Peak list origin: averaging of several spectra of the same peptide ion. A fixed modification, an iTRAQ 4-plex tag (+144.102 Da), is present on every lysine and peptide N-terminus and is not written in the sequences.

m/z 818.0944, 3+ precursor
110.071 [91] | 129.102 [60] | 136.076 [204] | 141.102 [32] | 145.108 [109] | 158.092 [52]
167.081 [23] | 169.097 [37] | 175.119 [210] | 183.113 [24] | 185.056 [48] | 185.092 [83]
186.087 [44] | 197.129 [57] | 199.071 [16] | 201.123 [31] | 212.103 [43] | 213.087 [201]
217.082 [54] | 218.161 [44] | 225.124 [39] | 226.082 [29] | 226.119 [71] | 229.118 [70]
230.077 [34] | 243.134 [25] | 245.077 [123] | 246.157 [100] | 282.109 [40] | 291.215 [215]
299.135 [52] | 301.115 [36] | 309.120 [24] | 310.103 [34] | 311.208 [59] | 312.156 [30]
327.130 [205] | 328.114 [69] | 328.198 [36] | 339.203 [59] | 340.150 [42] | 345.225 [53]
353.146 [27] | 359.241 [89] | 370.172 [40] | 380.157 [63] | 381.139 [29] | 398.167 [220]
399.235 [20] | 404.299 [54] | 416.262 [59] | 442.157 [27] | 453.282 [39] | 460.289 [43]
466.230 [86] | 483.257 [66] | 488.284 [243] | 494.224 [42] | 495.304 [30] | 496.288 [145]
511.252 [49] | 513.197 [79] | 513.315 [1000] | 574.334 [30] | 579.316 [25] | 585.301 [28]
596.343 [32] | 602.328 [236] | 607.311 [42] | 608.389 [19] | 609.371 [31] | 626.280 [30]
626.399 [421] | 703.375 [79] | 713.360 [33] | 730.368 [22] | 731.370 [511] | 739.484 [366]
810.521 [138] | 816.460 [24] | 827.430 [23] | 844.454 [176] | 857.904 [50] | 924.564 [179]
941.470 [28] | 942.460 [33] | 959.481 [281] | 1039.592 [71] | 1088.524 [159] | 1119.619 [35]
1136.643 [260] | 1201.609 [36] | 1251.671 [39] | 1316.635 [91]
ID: TLENELDELDPDNALLPAGLR, 99%
Molecular formula: C103[13C]3H174N27[15N]O38 | Monoisotopic mass: 2451.2615 Da | Intensity explained: 79%
Fragment ions:
y5 513.32
b5 731.37
y6 626.40
y7 739.48
b7 959.48
y11 1136.64
b3 488.28
b4 602.33
int. PDNA 398.17
y1 175.12
int. PDN 327.13
int. DP 213.09
y9 924.56
b6 844.45
b8 1088.52
y5-NH3 496.29
y8 810.52
int. DE 245.08
tag ion 145.11
b1 246.16
b10 1316.64
b2 359.24
int. DP-CO 185.09
a5 703.38
y10 1039.59
int. PAG 226.12
int. LD 229.12
int. DPD 328.11
int. LPAG 339.20
y4 416.26
int. DE-CO 217.08
y3 345.23
y1-NH3 158.09
int. PDNAL 511.25
int. NA 186.09
a1 218.16
a3 460.29
int. LE-H2O 225.12
y12 1251.67
int. PA 169.10
y3-NH3 328.20
int. DNA 301.12
b9 1201.61
y11-NH3 1119.62
int. DN 230.08
b7-NH3 942.46
b5-H2O 713.36
int. PA-CO 141.10
y6-NH3 609.37
int. LD-CO 201.12
a4 574.33
b4-NH3 585.30
b7-H2O 941.47
int. DPDN 442.16
int. LE 243.13
a6 816.46
b6-NH3 827.43
y4-NH3 399.24

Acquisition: This sample is of Plasmodium falciparum origin. Dissociation method: HCD.